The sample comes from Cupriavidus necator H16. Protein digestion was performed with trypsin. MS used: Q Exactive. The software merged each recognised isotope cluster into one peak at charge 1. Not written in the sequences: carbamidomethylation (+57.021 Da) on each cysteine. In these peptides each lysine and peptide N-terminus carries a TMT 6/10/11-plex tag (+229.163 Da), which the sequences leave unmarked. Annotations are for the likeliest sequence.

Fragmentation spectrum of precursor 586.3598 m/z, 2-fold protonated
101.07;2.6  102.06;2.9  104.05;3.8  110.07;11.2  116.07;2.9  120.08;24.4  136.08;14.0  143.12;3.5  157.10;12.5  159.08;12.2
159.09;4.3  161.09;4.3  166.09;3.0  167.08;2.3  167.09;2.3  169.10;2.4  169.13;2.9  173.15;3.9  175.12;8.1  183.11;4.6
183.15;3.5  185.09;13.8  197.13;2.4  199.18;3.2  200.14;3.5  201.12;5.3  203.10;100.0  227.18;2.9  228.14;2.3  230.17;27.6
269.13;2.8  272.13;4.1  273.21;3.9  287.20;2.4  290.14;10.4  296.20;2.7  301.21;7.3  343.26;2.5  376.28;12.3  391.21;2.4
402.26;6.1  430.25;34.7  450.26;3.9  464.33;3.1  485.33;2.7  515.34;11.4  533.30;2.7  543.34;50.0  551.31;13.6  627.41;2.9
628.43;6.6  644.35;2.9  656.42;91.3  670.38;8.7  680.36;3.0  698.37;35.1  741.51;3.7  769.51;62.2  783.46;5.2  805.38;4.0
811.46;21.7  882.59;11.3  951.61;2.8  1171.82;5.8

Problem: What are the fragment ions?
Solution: y2 203.10, y3 290.14, b1 301.21, b2 430.25, b3 543.34, b4 656.42, b5 769.51, b6 882.59, y2-H2O 185.09, y3-H2O 272.13, b7-H2O 951.61, a1 273.21, a2 402.26, a3 515.34, a4 628.43, a5 741.51, internal LS-H2O 183.11, internal IL-CO 199.18, internal LS 201.12, internal IL 227.18, E immonium 102.06, tag ion 230.17

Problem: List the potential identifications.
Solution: AEILLLSPS, probability 0.95 or AELLLLSPS, probability 0.05
I/L variants: identical fragment masses.

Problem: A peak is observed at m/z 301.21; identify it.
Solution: The signal at m/z 301.21 is annotated b1: the first residue (A), charge 1+.

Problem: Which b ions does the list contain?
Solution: b1, b2, b3, b4, b5 and b6.

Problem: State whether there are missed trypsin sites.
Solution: No missed sites.

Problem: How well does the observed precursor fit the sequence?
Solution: We calculate m/z 586.3604, so the error is -1.1 ppm.